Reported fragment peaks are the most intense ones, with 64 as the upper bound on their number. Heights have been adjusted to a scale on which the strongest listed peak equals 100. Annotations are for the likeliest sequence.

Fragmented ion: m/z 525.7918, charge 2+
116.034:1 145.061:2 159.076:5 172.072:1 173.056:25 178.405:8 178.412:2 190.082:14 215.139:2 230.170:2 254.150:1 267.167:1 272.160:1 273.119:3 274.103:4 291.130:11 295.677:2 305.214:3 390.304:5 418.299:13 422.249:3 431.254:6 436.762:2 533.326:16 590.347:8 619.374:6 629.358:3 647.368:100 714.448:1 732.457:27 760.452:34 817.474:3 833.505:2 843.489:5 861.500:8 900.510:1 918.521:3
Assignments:
y2 +GN 190.082
y3 +T 291.130
b1 +[+304.2071]-I 418.299
b2 +D 533.326
b3 +G 590.347
b4 +G 647.368
b5 +I 760.452
b6 +T 861.500
b7 +G 918.521
y1-NH3 116.034
y2-H2O 172.072
y2-NH3 173.056
y3-H2O 273.119
y3-NH3 274.103
b4-H2O 629.358
b6-H2O 843.489
b7-H2O 900.510
a1 390.304
a4 619.374
a5 732.457
a6 833.505
internal TG 159.076
internal IT 215.139
internal GIT-H2O 254.150
internal GIT 272.160
cleaved tag 305.214
Top candidate: [+304.2071]-IDGGITGN
Confidence in the match: 99%
Close rivals: none close
Mass error: +1.2 ppm | Matched intensity: 91% | Bond coverage: 7 of 7 | Protein's organism: Homo sapiens | Precursor neutral mass: 1049.569 Da

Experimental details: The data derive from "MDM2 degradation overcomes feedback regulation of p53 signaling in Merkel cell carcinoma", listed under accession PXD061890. Sample origin: Homo sapiens. The protein sample was treated with trypsin for digestion. Instrument: Orbitrap Fusion Lumos (fragmentation by HCD).